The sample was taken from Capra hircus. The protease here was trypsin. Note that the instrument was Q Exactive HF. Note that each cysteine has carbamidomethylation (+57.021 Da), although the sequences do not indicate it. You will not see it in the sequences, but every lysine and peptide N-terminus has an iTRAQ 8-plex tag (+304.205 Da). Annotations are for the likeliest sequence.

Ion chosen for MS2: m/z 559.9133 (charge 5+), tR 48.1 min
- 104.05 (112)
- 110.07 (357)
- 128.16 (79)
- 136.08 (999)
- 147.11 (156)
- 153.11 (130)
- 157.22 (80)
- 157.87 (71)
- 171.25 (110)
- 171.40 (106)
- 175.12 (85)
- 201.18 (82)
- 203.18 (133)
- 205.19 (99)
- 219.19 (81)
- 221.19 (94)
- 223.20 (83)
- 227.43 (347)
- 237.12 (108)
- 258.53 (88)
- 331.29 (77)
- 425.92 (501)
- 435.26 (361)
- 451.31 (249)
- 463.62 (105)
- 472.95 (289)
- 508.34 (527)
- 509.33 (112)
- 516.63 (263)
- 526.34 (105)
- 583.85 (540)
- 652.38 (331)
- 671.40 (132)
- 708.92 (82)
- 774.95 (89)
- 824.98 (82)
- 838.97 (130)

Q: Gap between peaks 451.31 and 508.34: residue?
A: The difference is 57.03, which corresponds to glycine (G), residue mass 57.02.

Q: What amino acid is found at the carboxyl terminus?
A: Lysine [K].

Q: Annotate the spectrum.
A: 451.31 is y1 | 508.34 is y2 | 671.40 is y3 | 526.34 is b4(2+) | 583.85 is b5(2+) | 652.38 is b6(2+) | 435.26 is b6(3+) | 708.92 is b7(2+) | 472.95 is b7(3+) | 516.63 is b8(3+) | 838.97 is b9(2+) | 104.05 is immonium M | 110.07 is immonium H | 136.08 is immonium Y

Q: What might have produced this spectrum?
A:
#1 NVTKDHIMEIFSTYGK 0.99

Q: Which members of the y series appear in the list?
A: y1, y2 and y3.

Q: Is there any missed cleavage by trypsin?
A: 1; cleavage was missed after K4.

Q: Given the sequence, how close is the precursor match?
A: By calculation the m/z is 559.9164, which means an error of -5.5 ppm.

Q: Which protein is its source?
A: RNA-binding protein with serine-rich domain 1 (A0A8C2Y2B2), residues 171 to 186; the same sequence is also encoded elsewhere (other genes: 3).